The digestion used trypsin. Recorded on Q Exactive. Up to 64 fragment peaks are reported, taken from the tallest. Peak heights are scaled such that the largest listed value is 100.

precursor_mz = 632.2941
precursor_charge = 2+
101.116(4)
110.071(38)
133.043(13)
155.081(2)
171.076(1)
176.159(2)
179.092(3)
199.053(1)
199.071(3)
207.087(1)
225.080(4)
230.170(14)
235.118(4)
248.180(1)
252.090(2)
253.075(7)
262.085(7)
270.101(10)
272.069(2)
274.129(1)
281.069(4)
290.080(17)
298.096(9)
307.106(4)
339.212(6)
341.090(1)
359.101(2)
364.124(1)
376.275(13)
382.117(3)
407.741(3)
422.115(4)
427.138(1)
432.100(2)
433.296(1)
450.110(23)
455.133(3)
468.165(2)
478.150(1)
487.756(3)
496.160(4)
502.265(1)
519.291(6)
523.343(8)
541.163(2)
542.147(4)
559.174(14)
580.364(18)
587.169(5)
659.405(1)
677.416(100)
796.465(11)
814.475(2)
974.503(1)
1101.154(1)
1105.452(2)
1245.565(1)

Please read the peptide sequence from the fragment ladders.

Precursor at m/z 632.2941 and 2+, hence neutral mass 1262.574 Da.

The y-ion series, read from the C-terminus, with a start of 19.018 (water plus a proton):
y1 376.275: +357.257 = K(+229.16)
y2 523.343: +147.068 = F
y3 580.364: +57.021 = G
y4 677.416: +97.052 = P
y5 814.475: +137.059 = H
y6 974.503: +160.028 = C(+57.02)
From the final y ion to the full peptide (MH+): 289.08 = a gap that could be C(+57.02) + E

b ladder, starting at 1.007 for a proton, read from the N-terminus:
b2 290.080: +289.073 = a gap that could be C(+57.02) + E
b3 450.110: +160.030 = C(+57.02)
b4 587.169: +137.059 = H

Partial sequence: {289.073}C[+57.0215]HPGFK[+229.1629].

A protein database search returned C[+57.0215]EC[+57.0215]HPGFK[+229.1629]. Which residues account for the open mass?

- C[+57.0215]E: calculated 289.073, observed 289.073
The whole peptide comes to 1262.574 Da, against 1262.574 measured.

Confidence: 99%
Fragment ions:
mz,ion
376.28,y1
523.34,y2
580.36,y3
677.42,y4
339.21,y4++
814.48,y5
407.74,y5++
974.50,y6
487.76,y6++
290.08,b2
450.11,b3
587.17,b4
659.41,y4-H2O
272.07,b2-H2O
432.10,b3-H2O
133.04,a1
262.09,a2
422.12,a3
559.17,a4
155.08,internal PG
235.12,internal HP
270.10,internal C[+57.0215]H-CO
298.10,internal C[+57.0215]H
427.14,internal EC[+57.0215]H
110.07,imm. H
230.17,tag ion